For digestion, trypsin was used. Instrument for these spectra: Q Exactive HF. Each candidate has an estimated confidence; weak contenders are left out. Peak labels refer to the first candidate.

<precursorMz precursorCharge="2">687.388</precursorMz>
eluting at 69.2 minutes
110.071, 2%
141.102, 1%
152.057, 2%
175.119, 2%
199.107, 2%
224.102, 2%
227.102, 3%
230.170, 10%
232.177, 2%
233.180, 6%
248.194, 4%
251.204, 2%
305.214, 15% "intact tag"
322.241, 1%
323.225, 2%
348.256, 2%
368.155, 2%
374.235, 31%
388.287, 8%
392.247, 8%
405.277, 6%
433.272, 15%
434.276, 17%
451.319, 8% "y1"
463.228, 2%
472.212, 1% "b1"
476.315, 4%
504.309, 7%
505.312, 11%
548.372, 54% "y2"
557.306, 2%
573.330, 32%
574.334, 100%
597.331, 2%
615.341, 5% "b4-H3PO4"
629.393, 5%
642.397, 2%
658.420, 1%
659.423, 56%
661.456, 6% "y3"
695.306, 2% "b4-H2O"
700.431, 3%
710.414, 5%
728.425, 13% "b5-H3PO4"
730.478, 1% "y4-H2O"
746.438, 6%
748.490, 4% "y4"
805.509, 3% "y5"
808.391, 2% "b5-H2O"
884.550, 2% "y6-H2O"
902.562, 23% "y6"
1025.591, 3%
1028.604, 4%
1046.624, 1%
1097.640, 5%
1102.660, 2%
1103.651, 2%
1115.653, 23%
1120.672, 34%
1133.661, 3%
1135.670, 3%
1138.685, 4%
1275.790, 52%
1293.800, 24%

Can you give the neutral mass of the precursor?
The calculation (m/z − 1.00728) × 2 returns 1372.761 Da.

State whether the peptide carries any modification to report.
Yep: a TMTpro tag on the N-terminus, phosphorylation on S1 and a TMTpro tag on K7.

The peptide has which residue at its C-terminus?
K = lysine.

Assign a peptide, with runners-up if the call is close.
[TMTpro]-S[Phospho]PGSLPK[TMTpro]
P(correct): 99%
Runners-up: none

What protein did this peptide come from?
Elongin-A (Eloa, Q63187), residues 380 to 386; it is shared, with other genes numbering 3.

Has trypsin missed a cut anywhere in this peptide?
Missed sites: 0.

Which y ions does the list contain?
y1, y2, y3, y4, y5 and y6.